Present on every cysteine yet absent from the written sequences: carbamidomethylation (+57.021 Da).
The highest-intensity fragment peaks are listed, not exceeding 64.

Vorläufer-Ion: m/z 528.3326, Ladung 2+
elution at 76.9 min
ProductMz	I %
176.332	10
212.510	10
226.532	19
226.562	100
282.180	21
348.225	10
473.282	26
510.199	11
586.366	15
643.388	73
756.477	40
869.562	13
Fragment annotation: 473.28 = y5, 586.37 = y6, 643.39 = y7, 756.48 = y8, 869.56 = y9, 282.18 = b3-H2O
Proposed peptides:
1. VSILGLGAIGR (confidence 0.99)
Modified residues: none
Calculated monoisotopic mass: 1054.6499 Da
Error: +0.7 ppm
Protein: Phosphoglycerate dehydrogenase (SAMN02745226_00020, A0A1M7RR89)
Position in protein: 147-157
Protein's organism: Fervidobacterium gondwanense
Order not shown by the fragments: V1-S2, G7-R11

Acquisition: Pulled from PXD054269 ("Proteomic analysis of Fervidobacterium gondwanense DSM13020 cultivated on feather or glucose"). The sample was obtained from Fervidobacterium gondwanense DSM 13020. Recorded for this sample: strain: DSM 13020; genome: CP126501. Proteolysis was carried out with trypsin. Instrument | Orbitrap Exploris 480.